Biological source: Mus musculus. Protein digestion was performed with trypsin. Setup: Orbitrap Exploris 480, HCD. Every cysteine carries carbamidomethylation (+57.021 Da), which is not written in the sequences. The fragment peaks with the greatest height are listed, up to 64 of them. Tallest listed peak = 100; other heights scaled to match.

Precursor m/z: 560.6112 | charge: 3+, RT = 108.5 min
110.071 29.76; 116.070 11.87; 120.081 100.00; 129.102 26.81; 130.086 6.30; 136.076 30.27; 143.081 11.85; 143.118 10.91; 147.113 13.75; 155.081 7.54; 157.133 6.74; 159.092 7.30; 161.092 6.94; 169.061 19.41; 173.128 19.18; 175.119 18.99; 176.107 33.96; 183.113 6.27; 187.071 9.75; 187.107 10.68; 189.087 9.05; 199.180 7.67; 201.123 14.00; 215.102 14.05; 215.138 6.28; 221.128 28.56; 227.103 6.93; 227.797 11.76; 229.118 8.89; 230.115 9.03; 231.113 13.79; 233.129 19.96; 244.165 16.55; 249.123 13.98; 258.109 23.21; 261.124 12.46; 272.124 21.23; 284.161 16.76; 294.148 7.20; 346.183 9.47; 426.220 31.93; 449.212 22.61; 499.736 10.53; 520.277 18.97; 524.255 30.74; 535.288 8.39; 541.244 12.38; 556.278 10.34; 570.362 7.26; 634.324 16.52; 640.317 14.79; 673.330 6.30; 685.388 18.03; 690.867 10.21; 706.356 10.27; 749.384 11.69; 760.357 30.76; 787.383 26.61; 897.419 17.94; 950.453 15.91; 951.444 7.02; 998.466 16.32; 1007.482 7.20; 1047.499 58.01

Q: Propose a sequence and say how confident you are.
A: FTVDGIPYFVDHNR (secure, 99%)

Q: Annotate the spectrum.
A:
y1: 175.119
y3: 426.220
y4: 541.244
y5: 640.317
y6: 787.383
y7: 950.453
y8: 1047.499
y8^2: 524.255
b2: 249.123
b2-18: 231.113
a2: 221.128
int(VDG): 272.124
immonium H: 110.071
immonium F: 120.081
immonium Y: 136.076
Likely co-fragmented peptide: STLLGVLTHGELDNGR, charge 3, m/z 561.30; its peaks: b2 189.087, y3 346.183, y7 760.357, y8 897.419, y9 998.466